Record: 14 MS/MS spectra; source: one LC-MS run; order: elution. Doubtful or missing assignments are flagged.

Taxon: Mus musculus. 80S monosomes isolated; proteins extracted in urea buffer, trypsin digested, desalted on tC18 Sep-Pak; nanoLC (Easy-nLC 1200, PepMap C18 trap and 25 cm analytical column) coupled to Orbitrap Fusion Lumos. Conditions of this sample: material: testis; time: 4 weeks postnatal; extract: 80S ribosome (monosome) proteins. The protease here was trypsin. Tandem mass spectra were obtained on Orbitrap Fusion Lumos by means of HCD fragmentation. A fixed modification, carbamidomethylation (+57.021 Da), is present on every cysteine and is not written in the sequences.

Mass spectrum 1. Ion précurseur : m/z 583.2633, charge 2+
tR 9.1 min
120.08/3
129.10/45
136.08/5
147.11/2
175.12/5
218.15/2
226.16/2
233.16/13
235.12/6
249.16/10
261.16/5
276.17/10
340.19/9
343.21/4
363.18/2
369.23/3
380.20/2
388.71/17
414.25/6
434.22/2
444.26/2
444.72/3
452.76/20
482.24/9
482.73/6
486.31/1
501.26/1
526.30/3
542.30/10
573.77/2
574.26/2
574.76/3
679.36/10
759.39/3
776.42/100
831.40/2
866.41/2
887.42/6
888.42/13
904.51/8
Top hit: DSPGDTSHPPR
Assignment confidence: 0.90
Formula: C47H72N16O19
Calculated monoisotopic mass: 1164.5160 Da
Residues the ladder does not order: D1-S2, G4-H8
Peaks accounted for: y_1 175.12, y_3 369.23, y_8 866.41, y_9^2+ 482.24, prec-H2O^2+ 574.26, prec-NH3^2+ 574.76

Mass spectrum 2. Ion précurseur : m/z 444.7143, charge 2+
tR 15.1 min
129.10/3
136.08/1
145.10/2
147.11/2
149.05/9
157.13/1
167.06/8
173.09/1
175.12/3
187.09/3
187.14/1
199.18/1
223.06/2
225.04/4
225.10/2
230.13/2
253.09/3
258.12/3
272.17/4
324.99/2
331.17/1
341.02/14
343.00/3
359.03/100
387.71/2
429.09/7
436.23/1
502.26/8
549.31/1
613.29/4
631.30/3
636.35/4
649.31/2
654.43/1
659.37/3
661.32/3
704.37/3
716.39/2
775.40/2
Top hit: DHSAMLSK
Assignment confidence: 0.40
Peaks accounted for: y_1 147.11, y_5 549.31, y_6 636.35, b_2 253.09, y_1-H2O 129.10, a_2 225.10

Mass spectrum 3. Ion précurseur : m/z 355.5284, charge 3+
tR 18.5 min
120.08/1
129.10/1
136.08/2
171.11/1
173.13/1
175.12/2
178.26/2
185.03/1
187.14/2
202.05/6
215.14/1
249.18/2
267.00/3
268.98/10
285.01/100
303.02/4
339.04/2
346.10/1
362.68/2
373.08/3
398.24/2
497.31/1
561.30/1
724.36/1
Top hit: NLLYEKER
Assignment confidence: 0.65
Peaks accounted for: y_1 175.12, y_4 561.30, y_5 724.36, y_5^2+ 362.68, imm Y 136.08

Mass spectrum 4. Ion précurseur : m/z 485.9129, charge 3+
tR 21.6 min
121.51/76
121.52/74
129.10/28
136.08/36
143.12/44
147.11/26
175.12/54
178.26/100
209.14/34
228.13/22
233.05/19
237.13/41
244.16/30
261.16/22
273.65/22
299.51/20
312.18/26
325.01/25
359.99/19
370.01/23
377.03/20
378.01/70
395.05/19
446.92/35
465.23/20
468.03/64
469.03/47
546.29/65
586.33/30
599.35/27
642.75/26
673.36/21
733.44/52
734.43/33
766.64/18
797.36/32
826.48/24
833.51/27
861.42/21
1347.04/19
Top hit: LNVHMDSIPHHR
Assignment confidence: 0.85
Formula: C62H98N22O17S
Calculated monoisotopic mass: 1454.7201 Da
Residues the ladder does not order: L1-N2, V3-M5, D6-S7, P9-H10
Peaks accounted for: y_1 175.12, y_2 312.18, y_4 546.29, y_4^2+ 273.65, y_7 861.42, b_2 228.13, b_7 797.36

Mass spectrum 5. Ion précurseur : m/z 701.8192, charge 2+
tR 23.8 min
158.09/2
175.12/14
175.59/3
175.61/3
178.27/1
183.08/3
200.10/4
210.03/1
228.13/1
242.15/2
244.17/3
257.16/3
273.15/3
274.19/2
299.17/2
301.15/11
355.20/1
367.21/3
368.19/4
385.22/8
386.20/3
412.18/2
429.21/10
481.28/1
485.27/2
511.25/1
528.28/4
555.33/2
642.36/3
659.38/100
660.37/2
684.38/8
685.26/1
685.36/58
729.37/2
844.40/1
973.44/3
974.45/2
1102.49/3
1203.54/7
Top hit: AQTEEDDLQEPK
Assignment confidence: 0.99
Formula: C57H91N15O26
Calculated monoisotopic mass: 1401.6260 Da
Residues the ladder does not order: A1-Q2, D7-E10, P11-K12
Peaks accounted for: y_2 244.17, y_6 729.37, y_7 844.40, y_8 973.44, y_9 1102.49, y_10 1203.54, b_2 200.10, b_3 301.15, y_3-H2O 355.20, b_2-NH3 183.08, b_4-H2O 412.18, a_3 273.15

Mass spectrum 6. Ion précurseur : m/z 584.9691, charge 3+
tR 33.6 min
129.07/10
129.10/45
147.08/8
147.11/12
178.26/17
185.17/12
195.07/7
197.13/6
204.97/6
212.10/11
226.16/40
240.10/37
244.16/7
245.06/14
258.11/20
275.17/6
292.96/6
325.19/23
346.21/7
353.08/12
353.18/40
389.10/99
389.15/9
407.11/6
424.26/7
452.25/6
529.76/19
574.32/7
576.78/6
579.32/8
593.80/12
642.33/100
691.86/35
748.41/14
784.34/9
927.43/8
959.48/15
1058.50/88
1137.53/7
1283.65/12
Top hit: not identified

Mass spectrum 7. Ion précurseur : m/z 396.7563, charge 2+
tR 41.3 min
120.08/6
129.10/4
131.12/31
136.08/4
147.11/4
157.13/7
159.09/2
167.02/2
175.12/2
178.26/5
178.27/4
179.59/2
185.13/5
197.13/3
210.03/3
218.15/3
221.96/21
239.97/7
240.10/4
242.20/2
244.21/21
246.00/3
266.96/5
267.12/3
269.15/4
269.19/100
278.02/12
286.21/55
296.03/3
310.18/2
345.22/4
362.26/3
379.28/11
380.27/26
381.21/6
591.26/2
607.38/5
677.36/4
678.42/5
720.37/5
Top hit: no confident match

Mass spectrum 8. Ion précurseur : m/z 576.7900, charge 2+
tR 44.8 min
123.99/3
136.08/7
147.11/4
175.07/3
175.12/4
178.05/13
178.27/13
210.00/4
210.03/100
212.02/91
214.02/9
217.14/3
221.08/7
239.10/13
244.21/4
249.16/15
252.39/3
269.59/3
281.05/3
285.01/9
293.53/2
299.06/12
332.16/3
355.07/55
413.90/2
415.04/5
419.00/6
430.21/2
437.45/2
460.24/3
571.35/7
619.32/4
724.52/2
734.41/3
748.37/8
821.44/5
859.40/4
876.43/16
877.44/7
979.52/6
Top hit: YIQEAEMLR
Assignment confidence: 0.80
Peaks accounted for: y_1 175.12, y_5 619.32, y_6 748.37, y_7 876.43, y_7-NH3 859.40, y_7-NH3^2+ 430.21, a_2 249.16, imm Y 136.08

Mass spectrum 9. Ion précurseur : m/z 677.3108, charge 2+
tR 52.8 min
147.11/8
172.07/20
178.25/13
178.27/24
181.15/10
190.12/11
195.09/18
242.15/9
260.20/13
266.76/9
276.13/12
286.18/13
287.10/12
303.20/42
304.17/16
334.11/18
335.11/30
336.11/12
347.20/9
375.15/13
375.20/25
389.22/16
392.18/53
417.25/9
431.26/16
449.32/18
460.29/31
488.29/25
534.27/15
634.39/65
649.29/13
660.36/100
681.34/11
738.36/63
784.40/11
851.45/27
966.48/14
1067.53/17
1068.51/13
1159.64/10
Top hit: NGDTDIGFNCLK
Assignment confidence: 0.99
Formula: C56H88N16O21S
Calculated monoisotopic mass: 1352.6031 Da
Residues the ladder does not order: N1-G2, N9-C10
Peaks accounted for: y_1 147.11, y_2 260.20, y_4 534.27, y_5 681.34, y_6 738.36, y_7 851.45, y_8 966.48, y_9 1067.53, b_2 172.07, b_3 287.10

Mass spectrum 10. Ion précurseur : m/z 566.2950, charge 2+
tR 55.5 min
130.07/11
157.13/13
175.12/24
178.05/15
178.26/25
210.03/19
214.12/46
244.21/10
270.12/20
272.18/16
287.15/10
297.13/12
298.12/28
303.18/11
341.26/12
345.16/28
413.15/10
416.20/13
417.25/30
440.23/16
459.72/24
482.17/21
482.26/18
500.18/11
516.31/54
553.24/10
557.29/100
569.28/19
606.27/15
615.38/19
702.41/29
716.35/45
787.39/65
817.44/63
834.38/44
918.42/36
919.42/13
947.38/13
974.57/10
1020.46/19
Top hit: QWDSVVLER
Assignment confidence: 0.98
Formula: C50H78N14O16
Calculated monoisotopic mass: 1130.5720 Da
Residues the ladder does not order: Q1-W2, L7-E8
Peaks accounted for: y_1 175.12, y_3 417.25, y_4 516.31, y_5 615.38, y_6 702.41, y_7 817.44, b_2-H2O 297.13, b_2-NH3 298.12, b_3-NH3 413.15, b_4-NH3 500.18, a_2 287.15, prec-H2O^2+ 557.29

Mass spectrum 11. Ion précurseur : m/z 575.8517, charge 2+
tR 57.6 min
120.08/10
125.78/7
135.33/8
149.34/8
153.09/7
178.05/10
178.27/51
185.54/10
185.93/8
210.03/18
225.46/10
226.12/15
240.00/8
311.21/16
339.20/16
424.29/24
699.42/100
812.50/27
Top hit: GPALLPLSAGVR
Assignment confidence: 0.80
Peaks accounted for: y_7 699.42, y_8 812.50, b_3 226.12, b_4 339.20, a_4 311.21

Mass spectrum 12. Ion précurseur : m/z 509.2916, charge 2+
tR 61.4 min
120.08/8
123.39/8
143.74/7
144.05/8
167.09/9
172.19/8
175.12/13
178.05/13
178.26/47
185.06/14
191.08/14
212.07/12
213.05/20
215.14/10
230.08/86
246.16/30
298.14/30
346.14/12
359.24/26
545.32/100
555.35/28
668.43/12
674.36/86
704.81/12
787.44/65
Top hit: none found

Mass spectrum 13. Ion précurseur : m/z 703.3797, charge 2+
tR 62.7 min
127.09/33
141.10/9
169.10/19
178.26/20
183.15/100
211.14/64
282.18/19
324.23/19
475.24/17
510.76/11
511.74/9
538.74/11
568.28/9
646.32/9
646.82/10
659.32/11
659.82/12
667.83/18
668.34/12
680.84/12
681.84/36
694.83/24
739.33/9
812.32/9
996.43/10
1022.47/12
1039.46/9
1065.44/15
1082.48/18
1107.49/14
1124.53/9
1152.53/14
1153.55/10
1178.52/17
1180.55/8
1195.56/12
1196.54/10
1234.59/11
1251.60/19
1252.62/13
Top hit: no peptide assigned

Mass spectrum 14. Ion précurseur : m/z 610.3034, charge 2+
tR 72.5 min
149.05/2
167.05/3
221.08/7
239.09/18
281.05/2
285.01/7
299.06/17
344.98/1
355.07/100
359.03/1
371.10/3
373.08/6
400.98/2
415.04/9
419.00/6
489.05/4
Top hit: VWDLFPEADK
Assignment confidence: 0.35
Peaks accounted for: none